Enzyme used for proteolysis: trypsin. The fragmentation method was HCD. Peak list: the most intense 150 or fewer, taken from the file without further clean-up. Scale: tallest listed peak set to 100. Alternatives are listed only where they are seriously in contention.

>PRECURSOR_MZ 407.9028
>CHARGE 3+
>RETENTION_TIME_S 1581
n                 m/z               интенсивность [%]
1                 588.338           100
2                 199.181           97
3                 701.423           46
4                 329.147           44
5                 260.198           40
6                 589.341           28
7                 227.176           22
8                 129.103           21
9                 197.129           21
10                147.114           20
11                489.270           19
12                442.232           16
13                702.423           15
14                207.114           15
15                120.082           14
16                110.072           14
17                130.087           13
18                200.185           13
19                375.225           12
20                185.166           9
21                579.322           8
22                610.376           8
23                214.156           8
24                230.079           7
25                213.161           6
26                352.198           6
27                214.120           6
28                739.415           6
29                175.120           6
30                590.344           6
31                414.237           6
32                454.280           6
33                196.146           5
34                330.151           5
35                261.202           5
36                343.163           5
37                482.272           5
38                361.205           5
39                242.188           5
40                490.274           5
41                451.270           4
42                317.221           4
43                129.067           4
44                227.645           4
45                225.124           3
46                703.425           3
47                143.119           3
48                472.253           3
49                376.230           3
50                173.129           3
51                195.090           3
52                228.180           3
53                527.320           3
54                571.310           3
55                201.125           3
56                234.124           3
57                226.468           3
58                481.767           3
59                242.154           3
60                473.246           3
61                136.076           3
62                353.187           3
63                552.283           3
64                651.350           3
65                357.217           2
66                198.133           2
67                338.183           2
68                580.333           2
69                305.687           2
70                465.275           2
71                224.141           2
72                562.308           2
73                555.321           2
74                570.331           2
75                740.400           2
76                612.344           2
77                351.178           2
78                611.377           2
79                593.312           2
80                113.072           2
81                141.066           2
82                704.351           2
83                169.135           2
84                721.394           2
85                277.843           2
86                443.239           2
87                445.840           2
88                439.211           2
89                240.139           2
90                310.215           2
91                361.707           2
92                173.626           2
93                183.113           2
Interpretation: QLQIEGVHGIK
Reliability: firm
Other contenders: none close
PTMs: none
Chemical formula: C54H92N16O16
Backbone bonds with an ion: 7 of 10
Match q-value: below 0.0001
Precursor neutral mass: 1220.687 Da
Annotated peaks: y2+ at 260.20; y1-H2O+ at 129.10; y1+ at 147.11; immonium H at 110.07; y1-NH3+ at 130.09; y6+ at 610.38; a2+ at 214.16; b3-H2O+ at 352.20; y7+ at 739.42; y4+ at 454.28; y2+ 13C at 261.20; y9-NH3++ at 482.27; y7-H2O++ at 361.21; y2-H2O+ at 242.19; y3+ at 317.22; y4++ at 227.65; b2-NH3+ at 225.12; y9-H2O++ at 481.77; b2+ at 242.15; b9-NH3++ at 473.25; b3-NH3+ at 353.19; b6-H2O+ at 651.35; y6++ at 305.69; b4-H2O+ at 465.28; b2-H2O+ at 224.14; b5+ at 612.34; int GVHG at 351.18; y6+ 13C at 611.38; y7-H2O+ at 721.39; y7-H2O++ 13C at 361.71